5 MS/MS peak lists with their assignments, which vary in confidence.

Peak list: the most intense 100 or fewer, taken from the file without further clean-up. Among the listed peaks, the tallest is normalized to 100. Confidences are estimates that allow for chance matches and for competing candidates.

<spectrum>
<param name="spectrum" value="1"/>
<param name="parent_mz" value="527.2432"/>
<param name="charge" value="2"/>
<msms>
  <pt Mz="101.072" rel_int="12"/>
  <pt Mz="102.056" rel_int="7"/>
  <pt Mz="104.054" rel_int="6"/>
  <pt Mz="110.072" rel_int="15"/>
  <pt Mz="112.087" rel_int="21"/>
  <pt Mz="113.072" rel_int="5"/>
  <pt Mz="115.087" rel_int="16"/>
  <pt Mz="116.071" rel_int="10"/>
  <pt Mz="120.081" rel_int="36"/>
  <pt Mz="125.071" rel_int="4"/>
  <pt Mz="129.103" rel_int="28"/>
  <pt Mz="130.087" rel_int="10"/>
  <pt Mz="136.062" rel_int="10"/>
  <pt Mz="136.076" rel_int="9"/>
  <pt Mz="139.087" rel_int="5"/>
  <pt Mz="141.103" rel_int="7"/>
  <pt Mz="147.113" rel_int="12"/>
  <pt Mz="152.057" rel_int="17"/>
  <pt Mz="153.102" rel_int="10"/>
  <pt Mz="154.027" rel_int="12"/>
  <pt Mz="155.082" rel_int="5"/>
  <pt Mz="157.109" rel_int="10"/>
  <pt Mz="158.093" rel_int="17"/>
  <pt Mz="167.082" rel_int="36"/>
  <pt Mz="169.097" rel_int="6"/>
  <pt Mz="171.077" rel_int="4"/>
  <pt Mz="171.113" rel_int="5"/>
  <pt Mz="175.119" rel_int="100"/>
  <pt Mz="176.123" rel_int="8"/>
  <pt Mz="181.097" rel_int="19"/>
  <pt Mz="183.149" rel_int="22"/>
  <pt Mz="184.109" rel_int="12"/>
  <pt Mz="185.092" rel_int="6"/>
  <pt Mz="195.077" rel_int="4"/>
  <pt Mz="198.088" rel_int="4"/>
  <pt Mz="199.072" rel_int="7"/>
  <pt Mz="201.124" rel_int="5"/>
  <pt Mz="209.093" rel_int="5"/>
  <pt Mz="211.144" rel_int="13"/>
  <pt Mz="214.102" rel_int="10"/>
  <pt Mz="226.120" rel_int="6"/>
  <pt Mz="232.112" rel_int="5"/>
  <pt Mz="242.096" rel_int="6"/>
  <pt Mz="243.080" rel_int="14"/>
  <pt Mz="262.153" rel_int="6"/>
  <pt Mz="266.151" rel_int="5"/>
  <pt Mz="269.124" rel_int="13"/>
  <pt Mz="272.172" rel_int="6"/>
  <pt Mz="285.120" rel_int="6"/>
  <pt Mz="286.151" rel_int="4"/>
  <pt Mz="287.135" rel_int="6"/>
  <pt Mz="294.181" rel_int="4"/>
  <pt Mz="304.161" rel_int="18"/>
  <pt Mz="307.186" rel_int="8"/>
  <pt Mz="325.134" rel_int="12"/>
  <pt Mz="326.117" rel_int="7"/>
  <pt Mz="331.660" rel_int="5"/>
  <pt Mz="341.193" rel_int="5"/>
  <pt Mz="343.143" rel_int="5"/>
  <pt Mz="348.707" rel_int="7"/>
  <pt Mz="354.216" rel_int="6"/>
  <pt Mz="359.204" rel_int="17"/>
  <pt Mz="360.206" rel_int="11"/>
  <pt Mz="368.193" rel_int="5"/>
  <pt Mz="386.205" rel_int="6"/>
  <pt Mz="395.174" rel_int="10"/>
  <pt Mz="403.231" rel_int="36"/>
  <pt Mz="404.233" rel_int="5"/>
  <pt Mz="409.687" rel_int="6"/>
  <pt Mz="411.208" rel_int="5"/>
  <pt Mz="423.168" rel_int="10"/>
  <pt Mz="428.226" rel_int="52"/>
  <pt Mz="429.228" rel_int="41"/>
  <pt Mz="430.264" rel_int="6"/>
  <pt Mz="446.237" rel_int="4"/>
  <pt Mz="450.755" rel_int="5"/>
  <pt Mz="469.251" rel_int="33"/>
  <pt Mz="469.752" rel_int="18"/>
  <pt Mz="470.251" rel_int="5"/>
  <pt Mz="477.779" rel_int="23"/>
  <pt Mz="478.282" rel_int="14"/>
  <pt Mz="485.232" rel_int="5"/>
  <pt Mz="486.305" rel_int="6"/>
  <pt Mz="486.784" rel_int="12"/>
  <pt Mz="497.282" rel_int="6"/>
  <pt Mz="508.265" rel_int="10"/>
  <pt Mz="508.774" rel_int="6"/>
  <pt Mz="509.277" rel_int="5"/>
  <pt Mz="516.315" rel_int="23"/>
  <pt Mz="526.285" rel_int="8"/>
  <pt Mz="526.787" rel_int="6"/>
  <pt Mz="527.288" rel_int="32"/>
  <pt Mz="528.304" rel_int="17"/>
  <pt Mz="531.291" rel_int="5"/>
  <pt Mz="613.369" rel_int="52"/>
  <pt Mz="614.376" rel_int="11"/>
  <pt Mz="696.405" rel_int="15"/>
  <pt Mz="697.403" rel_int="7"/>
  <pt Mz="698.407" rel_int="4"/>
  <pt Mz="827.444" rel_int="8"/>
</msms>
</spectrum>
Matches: {"QMT[Phospho]PIVER": "99%"}
Labelled peaks:
  101.07 a1
  102.06 immonium E
  104.05 immonium M
  112.09 immonium R-NH3
  157.11 y1-H2O
  158.09 y1-NH3
  175.12 y1
  176.12 y1 13C
  232.11 a2
  242.10 b2-H2O
  243.08 b2-NH3
  286.15 y2-H2O
  287.14 y2-NH3
  304.16 y2
  307.19 y5++
  343.14 b3-H3PO4
  348.71 y6-H3PO4++
  386.21 y3-NH3
  403.23 y3
  404.23 y3 13C
  516.32 y4
  613.37 y5
  614.38 y5 13C
  696.41 y6-H3PO4
  697.40 y6-H3PO4 13C
  698.41 y6-H3PO4 13C2
  827.44 y7-H3PO4

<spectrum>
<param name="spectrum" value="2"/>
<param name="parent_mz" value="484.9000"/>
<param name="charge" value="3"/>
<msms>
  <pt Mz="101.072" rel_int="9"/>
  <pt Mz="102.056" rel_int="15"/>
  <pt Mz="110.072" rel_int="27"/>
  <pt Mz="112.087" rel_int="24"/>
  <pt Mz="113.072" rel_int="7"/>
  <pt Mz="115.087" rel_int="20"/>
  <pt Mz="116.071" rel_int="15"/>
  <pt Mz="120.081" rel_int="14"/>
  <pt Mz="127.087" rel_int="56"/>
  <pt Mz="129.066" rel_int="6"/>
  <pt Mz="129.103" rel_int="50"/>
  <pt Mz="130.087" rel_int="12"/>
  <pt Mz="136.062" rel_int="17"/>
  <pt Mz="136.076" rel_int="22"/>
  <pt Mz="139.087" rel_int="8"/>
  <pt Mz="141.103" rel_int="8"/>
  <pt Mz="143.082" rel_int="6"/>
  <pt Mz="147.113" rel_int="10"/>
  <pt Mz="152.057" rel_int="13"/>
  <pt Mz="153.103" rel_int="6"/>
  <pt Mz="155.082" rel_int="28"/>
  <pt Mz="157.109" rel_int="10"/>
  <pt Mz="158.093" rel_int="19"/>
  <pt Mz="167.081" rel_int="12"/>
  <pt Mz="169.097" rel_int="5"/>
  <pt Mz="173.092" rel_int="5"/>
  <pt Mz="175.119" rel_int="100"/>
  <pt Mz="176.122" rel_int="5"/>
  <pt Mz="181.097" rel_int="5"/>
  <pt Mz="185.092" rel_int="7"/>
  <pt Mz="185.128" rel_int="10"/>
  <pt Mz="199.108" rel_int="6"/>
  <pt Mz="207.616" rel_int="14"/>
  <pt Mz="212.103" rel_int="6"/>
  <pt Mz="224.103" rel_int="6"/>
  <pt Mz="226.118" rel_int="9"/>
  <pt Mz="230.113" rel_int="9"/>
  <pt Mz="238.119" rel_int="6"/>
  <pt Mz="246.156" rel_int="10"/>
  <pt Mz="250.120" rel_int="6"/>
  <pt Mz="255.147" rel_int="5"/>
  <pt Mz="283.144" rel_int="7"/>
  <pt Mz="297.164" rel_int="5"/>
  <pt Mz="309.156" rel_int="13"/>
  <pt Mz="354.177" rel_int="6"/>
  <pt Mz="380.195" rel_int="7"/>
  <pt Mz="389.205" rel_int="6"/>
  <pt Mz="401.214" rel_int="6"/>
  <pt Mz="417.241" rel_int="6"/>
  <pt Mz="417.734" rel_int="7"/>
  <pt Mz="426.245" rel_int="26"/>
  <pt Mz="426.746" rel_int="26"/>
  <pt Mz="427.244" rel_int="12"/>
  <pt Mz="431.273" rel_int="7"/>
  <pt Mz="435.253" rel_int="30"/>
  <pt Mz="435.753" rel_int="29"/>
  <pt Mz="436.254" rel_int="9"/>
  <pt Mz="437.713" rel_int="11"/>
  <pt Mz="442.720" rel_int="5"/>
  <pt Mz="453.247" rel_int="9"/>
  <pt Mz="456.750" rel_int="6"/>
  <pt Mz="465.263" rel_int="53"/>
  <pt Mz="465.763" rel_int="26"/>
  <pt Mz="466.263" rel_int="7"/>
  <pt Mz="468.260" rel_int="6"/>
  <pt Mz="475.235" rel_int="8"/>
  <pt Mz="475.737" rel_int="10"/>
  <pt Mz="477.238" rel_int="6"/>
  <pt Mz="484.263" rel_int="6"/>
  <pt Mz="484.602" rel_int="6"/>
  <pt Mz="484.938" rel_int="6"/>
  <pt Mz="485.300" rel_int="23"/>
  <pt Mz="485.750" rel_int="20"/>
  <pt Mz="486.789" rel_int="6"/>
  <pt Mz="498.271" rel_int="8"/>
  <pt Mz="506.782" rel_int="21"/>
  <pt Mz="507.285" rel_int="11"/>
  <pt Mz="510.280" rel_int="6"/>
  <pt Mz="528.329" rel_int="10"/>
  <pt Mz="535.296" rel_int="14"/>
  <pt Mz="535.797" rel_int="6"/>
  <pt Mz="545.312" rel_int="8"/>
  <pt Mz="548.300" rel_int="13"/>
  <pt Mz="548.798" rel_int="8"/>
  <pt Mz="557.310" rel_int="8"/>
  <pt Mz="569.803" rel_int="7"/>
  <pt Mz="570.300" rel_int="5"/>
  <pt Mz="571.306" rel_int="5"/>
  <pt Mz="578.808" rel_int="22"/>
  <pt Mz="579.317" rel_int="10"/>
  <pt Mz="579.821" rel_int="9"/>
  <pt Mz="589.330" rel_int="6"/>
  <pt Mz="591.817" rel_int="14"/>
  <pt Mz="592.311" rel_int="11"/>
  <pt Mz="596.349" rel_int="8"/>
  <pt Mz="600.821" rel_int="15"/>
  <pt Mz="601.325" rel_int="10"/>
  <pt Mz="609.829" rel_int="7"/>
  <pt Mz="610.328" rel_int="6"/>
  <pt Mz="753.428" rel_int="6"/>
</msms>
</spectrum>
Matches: {"GPSTT[Phospho]PSRAETLR": "95%"}
Labelled peaks:
  102.06 immonium E
  112.09 immonium R-NH3
  127.09 a2
  155.08 b2
  157.11 y1-H2O
  158.09 y1-NH3
  175.12 y1
  176.12 y1 13C
  224.10 b3-H2O
  456.75 y8-NH3++
  465.26 y8++
  465.76 y8++ 13C
  466.26 y8++ 13C2
  506.78 y9-H3PO4++
  507.29 y9-H3PO4++ 13C
  557.31 y10-H3PO4++
  589.33 y5
  600.82 y11-H3PO4++
  601.33 y11-H3PO4++ 13C

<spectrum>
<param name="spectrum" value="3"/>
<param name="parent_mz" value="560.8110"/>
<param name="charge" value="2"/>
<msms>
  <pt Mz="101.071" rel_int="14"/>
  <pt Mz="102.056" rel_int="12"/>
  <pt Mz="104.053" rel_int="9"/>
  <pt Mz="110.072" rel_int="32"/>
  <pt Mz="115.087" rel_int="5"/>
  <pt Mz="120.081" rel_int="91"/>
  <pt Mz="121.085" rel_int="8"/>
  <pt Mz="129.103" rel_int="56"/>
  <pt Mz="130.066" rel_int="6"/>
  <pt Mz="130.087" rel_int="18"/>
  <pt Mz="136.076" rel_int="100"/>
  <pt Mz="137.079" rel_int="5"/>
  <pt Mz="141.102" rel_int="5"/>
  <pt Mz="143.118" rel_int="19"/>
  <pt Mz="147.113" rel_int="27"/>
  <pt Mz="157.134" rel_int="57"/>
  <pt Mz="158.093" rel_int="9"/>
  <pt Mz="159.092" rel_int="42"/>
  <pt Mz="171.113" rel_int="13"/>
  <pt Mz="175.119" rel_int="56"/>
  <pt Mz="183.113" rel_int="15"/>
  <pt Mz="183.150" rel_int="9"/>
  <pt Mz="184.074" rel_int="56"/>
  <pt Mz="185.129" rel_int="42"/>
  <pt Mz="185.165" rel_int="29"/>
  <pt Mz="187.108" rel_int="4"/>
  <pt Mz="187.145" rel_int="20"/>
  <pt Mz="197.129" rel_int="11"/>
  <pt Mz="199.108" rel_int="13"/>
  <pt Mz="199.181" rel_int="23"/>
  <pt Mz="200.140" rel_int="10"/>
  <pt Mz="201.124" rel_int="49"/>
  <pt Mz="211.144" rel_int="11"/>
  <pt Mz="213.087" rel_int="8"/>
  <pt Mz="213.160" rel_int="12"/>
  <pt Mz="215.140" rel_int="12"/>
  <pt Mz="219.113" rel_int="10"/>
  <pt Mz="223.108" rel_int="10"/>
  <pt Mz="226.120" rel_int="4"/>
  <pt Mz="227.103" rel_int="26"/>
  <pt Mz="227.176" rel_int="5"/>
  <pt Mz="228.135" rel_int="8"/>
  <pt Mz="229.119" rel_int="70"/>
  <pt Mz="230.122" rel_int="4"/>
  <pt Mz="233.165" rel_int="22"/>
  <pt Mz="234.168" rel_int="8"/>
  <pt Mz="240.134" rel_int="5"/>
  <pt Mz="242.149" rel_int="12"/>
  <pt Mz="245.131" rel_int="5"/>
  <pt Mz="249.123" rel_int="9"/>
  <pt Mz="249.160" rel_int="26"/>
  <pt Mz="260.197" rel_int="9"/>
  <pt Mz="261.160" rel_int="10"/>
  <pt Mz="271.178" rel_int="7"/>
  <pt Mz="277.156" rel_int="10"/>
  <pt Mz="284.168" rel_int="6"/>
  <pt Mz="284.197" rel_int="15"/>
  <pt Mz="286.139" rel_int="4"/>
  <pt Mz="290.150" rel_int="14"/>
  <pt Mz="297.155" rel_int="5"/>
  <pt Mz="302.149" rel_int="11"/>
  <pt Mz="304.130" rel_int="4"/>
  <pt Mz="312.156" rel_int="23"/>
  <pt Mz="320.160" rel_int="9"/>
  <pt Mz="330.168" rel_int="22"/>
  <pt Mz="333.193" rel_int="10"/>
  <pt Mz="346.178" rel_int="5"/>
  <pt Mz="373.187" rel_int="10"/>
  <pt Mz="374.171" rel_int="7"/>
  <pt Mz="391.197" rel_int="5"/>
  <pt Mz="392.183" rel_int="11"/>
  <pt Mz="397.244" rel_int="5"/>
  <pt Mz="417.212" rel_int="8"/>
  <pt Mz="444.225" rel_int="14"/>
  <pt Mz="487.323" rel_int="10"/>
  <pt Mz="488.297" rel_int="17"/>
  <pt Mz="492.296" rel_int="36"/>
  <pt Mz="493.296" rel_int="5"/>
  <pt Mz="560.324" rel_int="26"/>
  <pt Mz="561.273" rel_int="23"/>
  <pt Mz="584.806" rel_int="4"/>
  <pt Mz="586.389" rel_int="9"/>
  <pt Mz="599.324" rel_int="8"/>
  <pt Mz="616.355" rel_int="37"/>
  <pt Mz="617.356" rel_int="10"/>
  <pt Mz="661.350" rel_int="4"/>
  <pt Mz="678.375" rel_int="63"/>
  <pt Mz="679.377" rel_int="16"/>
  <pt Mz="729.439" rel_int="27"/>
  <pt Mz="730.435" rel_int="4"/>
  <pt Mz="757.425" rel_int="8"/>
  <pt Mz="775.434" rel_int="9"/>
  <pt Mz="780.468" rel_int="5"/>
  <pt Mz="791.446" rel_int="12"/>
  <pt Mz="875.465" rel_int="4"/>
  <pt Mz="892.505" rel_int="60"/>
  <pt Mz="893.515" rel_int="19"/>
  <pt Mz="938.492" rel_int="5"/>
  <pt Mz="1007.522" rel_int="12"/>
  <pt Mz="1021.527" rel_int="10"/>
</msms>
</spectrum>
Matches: {"LDTLWGFLR": "99%"}
Labelled peaks:
  120.08 immonium F
  121.09 immonium F 13C
  158.09 y1-NH3
  159.09 immonium W
  175.12 y1
  201.12 a2
  229.12 b2
  230.12 b2 13C
  271.18 y2-NH3
  312.16 b3-H2O
  330.17 b3
  492.30 y4
  493.30 y4 13C
  661.35 y5-NH3
  678.38 y5
  679.38 y5 13C
  791.45 y6
  875.47 y7-NH3
  892.51 y7
  893.52 y7 13C
  1007.52 y8

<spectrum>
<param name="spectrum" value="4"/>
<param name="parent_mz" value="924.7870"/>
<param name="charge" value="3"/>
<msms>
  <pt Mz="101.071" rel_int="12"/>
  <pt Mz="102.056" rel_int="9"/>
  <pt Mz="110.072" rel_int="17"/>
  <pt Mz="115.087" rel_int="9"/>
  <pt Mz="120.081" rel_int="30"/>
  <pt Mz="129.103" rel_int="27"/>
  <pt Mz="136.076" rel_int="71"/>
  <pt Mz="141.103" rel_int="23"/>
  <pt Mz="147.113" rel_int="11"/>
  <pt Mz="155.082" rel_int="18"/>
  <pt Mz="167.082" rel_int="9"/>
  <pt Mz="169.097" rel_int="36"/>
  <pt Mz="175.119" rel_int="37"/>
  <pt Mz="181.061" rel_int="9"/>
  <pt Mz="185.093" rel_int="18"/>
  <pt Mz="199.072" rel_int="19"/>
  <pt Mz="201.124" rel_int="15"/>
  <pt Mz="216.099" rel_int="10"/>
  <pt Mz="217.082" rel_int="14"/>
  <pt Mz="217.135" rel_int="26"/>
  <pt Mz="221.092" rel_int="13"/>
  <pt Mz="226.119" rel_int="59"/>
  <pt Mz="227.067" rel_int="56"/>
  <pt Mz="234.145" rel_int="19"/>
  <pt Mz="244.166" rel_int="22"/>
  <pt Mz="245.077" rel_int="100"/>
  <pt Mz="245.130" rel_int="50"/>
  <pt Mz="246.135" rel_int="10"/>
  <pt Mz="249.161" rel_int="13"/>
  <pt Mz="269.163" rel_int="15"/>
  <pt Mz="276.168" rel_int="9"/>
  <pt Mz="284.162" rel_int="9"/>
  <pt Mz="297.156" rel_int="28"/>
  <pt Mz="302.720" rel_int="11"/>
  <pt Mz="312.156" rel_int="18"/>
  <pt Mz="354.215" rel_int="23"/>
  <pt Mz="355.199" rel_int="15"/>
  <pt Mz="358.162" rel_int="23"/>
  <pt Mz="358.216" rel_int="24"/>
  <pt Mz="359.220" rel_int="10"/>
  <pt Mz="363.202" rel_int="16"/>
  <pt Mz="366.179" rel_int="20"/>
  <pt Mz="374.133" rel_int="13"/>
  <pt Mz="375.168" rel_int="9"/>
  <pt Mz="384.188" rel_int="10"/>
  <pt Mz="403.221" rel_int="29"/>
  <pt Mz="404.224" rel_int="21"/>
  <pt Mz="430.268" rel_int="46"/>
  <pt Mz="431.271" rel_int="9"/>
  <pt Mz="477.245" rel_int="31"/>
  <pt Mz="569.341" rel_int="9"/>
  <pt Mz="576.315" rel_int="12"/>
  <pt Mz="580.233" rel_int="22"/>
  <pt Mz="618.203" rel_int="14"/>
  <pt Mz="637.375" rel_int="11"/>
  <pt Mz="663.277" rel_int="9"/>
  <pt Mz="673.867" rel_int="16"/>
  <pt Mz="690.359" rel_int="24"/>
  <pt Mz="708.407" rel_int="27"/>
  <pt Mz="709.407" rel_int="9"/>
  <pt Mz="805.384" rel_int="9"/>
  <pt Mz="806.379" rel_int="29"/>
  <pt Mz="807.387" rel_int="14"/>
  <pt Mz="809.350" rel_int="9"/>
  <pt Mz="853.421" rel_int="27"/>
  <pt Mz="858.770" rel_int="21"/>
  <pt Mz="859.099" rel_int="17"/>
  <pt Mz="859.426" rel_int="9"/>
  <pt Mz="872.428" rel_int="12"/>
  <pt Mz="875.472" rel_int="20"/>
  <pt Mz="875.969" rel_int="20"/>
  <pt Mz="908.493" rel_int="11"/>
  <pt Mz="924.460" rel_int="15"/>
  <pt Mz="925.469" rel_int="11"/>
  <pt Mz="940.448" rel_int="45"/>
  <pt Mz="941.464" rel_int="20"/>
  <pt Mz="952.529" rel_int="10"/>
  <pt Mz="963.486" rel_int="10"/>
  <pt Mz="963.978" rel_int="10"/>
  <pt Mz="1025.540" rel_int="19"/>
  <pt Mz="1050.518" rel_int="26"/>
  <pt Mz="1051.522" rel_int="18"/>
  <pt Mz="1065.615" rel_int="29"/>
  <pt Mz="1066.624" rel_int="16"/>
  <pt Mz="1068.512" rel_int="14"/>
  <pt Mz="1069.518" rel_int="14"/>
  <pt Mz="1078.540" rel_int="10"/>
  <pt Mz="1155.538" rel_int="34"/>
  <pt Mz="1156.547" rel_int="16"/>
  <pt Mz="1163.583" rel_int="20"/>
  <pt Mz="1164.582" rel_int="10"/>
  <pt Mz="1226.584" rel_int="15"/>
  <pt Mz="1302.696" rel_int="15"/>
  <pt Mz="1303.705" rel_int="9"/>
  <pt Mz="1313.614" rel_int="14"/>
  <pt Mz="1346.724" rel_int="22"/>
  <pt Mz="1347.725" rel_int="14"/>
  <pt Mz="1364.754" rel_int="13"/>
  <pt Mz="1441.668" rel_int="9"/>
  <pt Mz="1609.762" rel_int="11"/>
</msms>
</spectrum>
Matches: {"KGSVPS[Phospho]VAPFLPAGASASQSYNVNSTR": "60%", "KGS[Phospho]VPSVAPFLPAGASASQSYNVNSTR": "40%"}
Positional isomers that this scan does not fully resolve.
Labelled peaks for the leading candidate:
  101.07 immonium Q
  120.08 immonium F
  136.08 immonium Y
  169.10 b2-NH3
  175.12 y1
  216.10 int(GAS)
  226.12 int(PAG)
  276.17 y2
  284.16 int(SVP)
  297.16 int(PAGA)
  354.22 b4-H2O
  355.20 b4-NH3
  358.22 int(PFL)
  359.22 int(PFL) 13C
  363.20 y3
  384.19 int(PAGAS)
  477.25 y4
  576.32 y5
  637.38 b7-H3PO4
  690.36 y6
  708.41 b8-H3PO4
  709.41 b8-H3PO4 13C
  805.38 y16++
  806.38 b8
  807.39 b8 13C
  853.42 y7
  940.45 y8
  952.53 b10-H3PO4
  1050.52 b10
  1051.52 b10 13C
  1065.62 b11-H3PO4
  1066.62 b11-H3PO4 13C
  1068.51 y9
  1069.52 y9 13C
  1155.54 y10
  1156.55 y10 13C
  1163.58 b11
  1164.58 b11 13C
  1226.58 y11
  1313.61 y12
  1441.67 y14
  1609.76 y16

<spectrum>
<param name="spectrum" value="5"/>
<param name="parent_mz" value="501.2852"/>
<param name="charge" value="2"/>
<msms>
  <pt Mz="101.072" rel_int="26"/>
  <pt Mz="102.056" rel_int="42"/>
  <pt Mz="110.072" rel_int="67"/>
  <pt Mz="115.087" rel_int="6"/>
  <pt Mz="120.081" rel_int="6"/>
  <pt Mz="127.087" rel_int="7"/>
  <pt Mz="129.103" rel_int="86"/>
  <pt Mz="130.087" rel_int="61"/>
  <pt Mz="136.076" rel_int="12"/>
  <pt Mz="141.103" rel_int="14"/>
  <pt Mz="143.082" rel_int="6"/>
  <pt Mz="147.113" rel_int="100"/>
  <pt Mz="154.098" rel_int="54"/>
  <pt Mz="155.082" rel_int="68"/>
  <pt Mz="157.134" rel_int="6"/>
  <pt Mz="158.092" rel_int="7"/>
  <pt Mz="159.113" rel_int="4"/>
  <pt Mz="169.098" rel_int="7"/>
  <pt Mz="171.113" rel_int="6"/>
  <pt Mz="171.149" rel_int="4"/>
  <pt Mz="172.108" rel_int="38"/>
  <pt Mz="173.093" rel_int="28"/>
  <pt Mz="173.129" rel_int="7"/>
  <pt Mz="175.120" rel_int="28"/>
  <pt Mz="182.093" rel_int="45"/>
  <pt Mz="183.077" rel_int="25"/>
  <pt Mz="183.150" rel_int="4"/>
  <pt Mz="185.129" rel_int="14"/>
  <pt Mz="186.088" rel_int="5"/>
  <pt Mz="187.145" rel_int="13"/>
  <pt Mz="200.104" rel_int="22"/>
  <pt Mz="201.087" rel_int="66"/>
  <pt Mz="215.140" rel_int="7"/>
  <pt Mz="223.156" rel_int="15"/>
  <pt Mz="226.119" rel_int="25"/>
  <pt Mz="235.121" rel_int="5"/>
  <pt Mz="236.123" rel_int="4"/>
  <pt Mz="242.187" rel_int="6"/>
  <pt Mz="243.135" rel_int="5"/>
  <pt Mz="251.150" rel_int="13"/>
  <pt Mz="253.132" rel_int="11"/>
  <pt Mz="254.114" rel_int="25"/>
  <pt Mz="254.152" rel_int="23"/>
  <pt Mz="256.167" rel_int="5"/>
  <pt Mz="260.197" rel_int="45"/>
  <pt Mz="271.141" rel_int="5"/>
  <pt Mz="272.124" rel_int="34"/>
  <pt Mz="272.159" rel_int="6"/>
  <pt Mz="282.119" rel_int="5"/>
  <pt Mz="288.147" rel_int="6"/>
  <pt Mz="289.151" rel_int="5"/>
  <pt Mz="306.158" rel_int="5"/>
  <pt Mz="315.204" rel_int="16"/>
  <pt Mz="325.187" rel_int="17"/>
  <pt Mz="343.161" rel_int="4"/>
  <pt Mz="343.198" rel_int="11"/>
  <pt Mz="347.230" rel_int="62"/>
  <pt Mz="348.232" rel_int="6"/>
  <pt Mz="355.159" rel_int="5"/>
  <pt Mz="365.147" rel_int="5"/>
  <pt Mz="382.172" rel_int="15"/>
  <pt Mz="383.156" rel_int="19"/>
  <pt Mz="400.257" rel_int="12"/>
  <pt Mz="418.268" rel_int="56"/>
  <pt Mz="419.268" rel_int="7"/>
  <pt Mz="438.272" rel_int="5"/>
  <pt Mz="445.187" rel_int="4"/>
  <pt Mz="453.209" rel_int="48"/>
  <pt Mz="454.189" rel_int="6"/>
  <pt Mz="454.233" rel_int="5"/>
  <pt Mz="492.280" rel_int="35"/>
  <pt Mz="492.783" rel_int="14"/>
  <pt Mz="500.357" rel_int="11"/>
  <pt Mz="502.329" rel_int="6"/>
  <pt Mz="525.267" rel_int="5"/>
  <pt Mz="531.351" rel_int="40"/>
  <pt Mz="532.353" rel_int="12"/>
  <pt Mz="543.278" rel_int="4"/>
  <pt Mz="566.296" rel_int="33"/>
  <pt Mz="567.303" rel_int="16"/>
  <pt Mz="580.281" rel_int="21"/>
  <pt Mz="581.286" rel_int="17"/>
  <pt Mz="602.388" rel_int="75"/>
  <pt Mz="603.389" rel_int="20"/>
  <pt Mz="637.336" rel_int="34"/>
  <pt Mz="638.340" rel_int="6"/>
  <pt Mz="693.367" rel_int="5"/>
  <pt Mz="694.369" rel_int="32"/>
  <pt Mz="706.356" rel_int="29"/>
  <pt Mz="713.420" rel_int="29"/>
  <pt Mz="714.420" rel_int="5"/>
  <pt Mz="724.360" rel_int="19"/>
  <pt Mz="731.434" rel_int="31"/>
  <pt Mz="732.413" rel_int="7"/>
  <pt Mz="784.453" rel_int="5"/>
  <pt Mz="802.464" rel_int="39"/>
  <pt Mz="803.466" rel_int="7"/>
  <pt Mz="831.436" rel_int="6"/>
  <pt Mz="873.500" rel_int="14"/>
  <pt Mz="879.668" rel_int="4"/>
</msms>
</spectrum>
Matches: {"QAAEALASLK": "99%"}
Labelled peaks:
  101.07 a1
  102.06 immonium E
  115.09 int(AA-CO)
  129.10 y1-H2O
  130.09 y1-NH3
  143.08 int(AA)
  147.11 y1
  157.13 int(AL-CO)
  172.11 a2
  173.09 int(AE-CO)
  182.09 b2-H2O
  183.08 b2-NH3
  185.13 int(AL)
  200.10 b2
  201.09 int(AE)
  242.19 y2-H2O
  253.13 b3-H2O
  254.11 b3-NH3
  254.15 int(LAS-H2O)
  256.17 int(ALA)
  260.20 y2
  271.14 b3
  272.12 int(AAE)
  272.16 int(LAS)
  343.16 int(AAEA)
  343.20 int(ALAS)
  347.23 y3
  348.23 y3 13C
  382.17 b4-H2O
  383.16 b4-NH3
  400.26 y4-H2O
  418.27 y4
  419.27 y4 13C
  453.21 b5-H2O
  454.19 b5-NH3
  492.28 precursor-H2O++
  492.78 precursor-H2O++ 13C
  531.35 y5
  532.35 y5 13C
  566.30 b6-H2O
  567.30 b6-H2O 13C
  602.39 y6
  603.39 y6 13C
  637.34 b7-H2O
  638.34 b7-H2O 13C
  713.42 y7-H2O
  714.42 y7-H2O 13C
  724.36 b8-H2O
  731.43 y7
  784.45 y8-H2O
  802.46 y8
  803.47 y8 13C
  873.50 y9

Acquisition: The sample analysed here came from Neurospora crassa. Digest: trypsin. Instrument for these spectra: Q Exactive.